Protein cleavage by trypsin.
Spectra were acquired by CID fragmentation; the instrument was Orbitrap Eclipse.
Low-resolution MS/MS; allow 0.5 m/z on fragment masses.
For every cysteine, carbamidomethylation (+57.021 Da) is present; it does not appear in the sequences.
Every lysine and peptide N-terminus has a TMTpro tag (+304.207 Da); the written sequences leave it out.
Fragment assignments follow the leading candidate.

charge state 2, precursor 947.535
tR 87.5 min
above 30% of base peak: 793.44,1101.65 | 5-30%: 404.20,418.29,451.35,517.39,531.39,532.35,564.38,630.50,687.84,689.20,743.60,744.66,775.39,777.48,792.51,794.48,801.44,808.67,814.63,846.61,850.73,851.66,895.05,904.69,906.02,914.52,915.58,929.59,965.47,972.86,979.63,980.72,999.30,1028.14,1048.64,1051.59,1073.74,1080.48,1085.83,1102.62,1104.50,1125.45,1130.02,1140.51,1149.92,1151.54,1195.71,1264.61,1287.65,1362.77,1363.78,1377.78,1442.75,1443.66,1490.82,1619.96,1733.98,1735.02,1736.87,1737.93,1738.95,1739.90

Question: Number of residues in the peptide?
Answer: 15 residues long.

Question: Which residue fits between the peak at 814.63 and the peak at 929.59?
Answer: The gap is 114.96, which matches aspartate (D), residue mass 115.03.

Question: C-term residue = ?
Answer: R, that is, arginine.

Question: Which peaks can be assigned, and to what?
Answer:
| m/z | ion |
|---|---|
| 793.44 | y7 |
| 965.47 | y9 +GD |
| 1080.48 | y10 +D |
| 1151.54 | y11 +A |
| 1264.61 | y12 +L |
| 1377.78 | y13 +I |
| 1490.82 | y14 +L |
| 404.20 | b1 +V |
| 517.39 | b2 +L |
| 630.50 | b3 +I |
| 743.60 | b4 +L |
| 814.63 | b5 +A |
| 929.59 | b6 +D |
| 1101.65 | b8 +GD |
| 775.39 | y7-H2O |
| 1073.74 | a8 |
| 794.48 | y7 isotope |
| 1102.62 | b8 isotope |

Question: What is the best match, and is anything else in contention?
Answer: VLILADGDPSSFLSR (99%)

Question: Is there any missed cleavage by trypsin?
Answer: No missed sites.

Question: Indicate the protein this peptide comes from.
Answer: Spermatogenesis-associated protein 20 (SPATA20, Q8TB22), residues 731 to 745.

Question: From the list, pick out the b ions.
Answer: b1, b2, b3, b4, b5, b6 and b8.

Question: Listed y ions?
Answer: y7, y9, y10, y11, y12, y13 and y14.